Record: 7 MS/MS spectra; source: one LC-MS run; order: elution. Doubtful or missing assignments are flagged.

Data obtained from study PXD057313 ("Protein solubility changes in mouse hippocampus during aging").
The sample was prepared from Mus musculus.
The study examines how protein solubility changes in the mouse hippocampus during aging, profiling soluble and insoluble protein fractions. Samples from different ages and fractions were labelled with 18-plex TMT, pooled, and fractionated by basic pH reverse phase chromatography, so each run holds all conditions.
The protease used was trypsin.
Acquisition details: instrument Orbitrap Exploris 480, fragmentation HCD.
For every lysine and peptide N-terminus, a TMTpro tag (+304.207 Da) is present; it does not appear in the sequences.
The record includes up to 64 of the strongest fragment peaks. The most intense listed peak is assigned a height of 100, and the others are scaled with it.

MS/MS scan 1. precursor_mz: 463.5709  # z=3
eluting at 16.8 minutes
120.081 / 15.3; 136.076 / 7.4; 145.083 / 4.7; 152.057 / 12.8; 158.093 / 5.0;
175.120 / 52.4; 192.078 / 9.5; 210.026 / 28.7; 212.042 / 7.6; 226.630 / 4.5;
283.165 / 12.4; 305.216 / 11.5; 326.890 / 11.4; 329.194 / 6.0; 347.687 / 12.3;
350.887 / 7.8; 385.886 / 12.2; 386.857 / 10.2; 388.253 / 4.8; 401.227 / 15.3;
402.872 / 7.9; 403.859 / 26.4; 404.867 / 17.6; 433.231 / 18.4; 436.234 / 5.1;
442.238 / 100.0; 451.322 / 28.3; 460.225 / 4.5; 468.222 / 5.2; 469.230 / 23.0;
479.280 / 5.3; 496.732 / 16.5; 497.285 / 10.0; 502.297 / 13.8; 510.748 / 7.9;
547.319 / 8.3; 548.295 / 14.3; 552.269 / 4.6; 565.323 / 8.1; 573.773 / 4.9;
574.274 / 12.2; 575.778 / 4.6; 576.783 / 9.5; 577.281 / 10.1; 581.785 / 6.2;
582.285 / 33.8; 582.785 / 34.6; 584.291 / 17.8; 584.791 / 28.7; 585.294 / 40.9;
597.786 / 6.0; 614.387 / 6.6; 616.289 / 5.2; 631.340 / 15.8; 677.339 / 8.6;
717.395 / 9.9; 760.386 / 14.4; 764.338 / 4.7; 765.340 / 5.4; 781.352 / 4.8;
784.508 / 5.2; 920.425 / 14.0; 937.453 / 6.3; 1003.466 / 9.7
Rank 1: M(+15.99)GGEEFSRR [0.70]; or M(+15.99)DQEFSRR [0.30]
More than one peptide fits the precursor and some of the fragments.
Annotation (best match):
ion	m/z
y1	175.120
y4	565.323
y4²⁺	283.165
y5²⁺	347.687
y8	937.453
y8²⁺	469.230
y1-NH3	158.093
y3-NH3	401.227
y4-NH3	548.295
y5-NH3	677.339
y8-NH3	920.425
y8-H2O²⁺	460.225
b3-CH4SO	502.297
b4-CH4SO	631.340
b5-CH4SO	760.386
precursor-CH4SO³⁺	442.238
imm(F)	120.081
tag ion	305.216

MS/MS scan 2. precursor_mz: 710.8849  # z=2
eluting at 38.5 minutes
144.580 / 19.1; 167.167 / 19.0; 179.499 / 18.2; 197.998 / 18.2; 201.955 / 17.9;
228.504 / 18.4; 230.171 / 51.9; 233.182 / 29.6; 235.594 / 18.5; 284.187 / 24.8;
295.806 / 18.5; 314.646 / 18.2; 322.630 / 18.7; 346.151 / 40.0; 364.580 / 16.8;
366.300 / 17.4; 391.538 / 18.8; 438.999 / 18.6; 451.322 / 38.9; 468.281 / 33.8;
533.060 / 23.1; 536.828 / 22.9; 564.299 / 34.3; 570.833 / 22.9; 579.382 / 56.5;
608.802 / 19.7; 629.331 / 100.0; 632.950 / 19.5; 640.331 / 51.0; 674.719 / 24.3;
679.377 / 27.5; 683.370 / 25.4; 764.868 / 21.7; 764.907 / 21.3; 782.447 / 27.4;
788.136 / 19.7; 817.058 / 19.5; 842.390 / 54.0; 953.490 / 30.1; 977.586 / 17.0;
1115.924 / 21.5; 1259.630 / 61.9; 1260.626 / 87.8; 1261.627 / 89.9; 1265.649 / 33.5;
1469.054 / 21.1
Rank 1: YGDSDQK [0.95]
Annotation:
ion	m/z
y1	451.322
y2	579.382
y6	953.490
b1	468.281
b3	640.331
b5	842.390

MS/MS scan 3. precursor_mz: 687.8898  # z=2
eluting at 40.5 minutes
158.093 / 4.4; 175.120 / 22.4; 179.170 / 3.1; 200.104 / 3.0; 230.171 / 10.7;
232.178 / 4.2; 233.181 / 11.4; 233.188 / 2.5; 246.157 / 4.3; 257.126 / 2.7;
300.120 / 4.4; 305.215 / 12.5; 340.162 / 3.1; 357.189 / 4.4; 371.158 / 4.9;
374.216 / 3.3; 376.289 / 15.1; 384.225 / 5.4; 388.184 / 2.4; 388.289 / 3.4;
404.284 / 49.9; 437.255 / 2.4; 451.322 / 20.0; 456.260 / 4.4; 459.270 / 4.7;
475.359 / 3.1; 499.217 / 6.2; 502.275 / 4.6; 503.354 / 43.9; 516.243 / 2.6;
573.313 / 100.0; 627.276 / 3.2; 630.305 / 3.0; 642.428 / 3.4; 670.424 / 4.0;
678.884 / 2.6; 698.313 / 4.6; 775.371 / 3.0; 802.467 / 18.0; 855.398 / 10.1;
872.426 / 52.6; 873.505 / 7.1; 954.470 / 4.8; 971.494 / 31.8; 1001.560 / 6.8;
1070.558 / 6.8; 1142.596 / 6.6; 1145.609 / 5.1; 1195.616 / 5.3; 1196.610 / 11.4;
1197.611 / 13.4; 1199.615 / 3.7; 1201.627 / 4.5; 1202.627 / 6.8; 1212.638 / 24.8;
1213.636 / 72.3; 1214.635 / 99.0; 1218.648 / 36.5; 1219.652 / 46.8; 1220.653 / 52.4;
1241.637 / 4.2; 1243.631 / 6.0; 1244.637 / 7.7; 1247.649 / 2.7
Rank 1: VVPSDAQQAR [0.99]
Annotation:
ion	m/z
y1	175.120
y2	246.157
y3	374.216
y4	502.275
y5	573.313
y7	775.371
y8	872.426
y9	971.494
b1	404.284
b2	503.354
b5	802.467
b6	873.505
b7	1001.560
y1-NH3	158.093
y3-NH3	357.189
y8-NH3	855.398
y9-NH3	954.470
a1	376.289
a2	475.359
precursor-H2O²⁺	678.884
internal AQ	200.104
internal QQ	257.126
internal PSD	300.120
internal PSDA	371.158
internal PSDAQ	499.217
internal PSDAQQ	627.276
tag ion	305.215

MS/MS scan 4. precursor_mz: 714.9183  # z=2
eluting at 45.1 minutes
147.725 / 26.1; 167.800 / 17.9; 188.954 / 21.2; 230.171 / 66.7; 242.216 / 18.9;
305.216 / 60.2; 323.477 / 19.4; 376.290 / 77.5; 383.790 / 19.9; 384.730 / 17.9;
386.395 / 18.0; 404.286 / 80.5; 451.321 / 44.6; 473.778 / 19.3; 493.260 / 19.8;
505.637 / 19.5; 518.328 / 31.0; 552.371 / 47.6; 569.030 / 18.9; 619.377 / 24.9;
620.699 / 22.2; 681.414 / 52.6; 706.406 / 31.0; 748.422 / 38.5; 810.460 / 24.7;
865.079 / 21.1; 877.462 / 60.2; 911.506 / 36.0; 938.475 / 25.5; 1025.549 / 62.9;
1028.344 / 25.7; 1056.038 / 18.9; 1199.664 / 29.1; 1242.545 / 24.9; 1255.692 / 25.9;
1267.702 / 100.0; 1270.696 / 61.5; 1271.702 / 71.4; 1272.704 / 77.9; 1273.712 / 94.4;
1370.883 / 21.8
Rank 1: VNTEETK [0.99]
Annotation:
ion	m/z
y1	451.321
y2	552.371
y3	681.414
y4	810.460
y5	911.506
y6	1025.549
b1	404.286
b2	518.328
b3	619.377
b4	748.422
b5	877.462
a1	376.290
precursor-NH3²⁺	706.406
tag ion	305.216

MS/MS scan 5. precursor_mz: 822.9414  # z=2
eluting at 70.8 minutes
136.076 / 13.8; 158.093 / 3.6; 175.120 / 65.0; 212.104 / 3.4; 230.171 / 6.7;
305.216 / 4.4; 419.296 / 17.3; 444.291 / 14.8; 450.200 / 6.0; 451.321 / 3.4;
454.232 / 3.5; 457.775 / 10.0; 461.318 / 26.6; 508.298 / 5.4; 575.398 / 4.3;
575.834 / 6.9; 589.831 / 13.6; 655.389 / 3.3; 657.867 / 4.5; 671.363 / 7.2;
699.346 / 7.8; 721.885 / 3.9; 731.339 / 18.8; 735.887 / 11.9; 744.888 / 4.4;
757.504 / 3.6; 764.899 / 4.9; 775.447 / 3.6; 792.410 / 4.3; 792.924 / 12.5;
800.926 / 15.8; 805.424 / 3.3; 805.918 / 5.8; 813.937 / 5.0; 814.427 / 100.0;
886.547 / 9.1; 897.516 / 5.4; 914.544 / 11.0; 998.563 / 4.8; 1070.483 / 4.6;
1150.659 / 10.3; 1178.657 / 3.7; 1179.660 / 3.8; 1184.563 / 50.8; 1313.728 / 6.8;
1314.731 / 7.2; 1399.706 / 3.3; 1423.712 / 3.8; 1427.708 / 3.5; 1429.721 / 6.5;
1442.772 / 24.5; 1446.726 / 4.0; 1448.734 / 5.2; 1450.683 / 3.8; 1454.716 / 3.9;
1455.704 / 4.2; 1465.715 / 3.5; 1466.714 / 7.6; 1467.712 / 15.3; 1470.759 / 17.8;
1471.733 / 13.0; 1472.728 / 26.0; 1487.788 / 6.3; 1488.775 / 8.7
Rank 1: RPNLETYYER [0.98]
Annotation:
ion	m/z
y1	175.120
y5	731.339
y9	1184.563
b1	461.318
b5	914.544
b5²⁺	457.775
b6²⁺	508.298
b7	1178.657
b7²⁺	589.831
b8²⁺	671.363
b9	1470.759
b9²⁺	735.887
y1-NH3	158.093
y3-NH3	450.200
y8-NH3	1070.483
b3-NH3	655.389
b5-NH3	897.516
b6-NH3	998.563
a5	886.547
a7	1150.659
a9	1442.772
precursor-H2O²⁺	813.937
precursor-NH3²⁺	814.427
internal PN	212.104
internal PNLE	454.232
imm(Y)	136.076
tag ion	305.216
b7 13C	1179.660

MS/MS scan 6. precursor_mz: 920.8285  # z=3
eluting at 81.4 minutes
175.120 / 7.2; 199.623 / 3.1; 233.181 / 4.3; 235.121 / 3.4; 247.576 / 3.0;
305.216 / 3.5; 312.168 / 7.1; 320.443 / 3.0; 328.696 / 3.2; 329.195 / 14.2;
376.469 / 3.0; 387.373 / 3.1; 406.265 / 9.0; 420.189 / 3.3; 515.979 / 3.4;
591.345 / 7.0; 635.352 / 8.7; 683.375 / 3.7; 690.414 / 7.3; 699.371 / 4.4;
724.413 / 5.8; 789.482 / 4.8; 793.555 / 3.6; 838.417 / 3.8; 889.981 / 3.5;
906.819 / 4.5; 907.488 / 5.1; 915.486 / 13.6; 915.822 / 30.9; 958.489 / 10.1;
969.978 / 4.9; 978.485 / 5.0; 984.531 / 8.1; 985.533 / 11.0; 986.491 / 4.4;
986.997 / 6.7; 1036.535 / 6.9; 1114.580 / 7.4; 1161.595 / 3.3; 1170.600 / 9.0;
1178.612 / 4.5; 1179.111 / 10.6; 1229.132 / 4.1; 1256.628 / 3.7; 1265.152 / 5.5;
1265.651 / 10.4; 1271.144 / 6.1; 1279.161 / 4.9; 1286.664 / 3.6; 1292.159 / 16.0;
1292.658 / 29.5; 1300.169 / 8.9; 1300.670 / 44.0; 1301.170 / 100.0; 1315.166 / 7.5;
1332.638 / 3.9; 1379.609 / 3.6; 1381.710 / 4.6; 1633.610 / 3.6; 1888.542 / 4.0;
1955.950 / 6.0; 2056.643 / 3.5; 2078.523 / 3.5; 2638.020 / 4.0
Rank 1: TQGVVGPGPHEEQRPYPQGLPGR [0.90]
Annotation:
ion	m/z
y1	175.120
y3	329.195
y7	724.413
y9	984.531
y12²⁺	699.371
y18²⁺	986.491
b1	406.265
b3	591.345
b4	690.414
b5	789.482
y3-NH3	312.168
tag ion	305.216
y18²⁺ 13C	986.997

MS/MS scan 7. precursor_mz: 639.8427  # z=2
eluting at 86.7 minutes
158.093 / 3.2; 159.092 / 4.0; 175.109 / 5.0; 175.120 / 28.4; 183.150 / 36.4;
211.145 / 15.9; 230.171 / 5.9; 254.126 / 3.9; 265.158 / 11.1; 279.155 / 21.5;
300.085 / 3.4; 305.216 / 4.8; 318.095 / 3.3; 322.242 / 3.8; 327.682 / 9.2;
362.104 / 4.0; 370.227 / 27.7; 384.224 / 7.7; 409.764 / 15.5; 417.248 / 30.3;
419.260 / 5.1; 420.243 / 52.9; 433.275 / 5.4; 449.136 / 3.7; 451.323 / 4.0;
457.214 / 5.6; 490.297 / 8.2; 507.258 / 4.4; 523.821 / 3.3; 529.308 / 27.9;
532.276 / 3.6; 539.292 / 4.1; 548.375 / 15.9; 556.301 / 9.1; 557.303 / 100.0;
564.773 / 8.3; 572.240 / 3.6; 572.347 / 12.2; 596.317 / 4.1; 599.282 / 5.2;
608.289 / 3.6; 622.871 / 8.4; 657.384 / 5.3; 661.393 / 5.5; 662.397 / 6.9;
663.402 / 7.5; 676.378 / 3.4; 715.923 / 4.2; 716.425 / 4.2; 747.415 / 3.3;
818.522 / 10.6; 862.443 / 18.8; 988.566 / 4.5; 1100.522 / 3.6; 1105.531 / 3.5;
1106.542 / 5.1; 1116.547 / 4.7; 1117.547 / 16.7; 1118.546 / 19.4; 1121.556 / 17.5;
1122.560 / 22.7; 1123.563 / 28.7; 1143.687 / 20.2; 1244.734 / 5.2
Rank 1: NAWADIER [0.90]
Annotation:
ion	m/z
y1	175.120
y3	417.248
y4	532.276
b1	419.260
b2	490.297
b3	676.378
b4	747.415
b5	862.443
y1-NH3	158.093
imm(W)	159.092
tag ion	305.216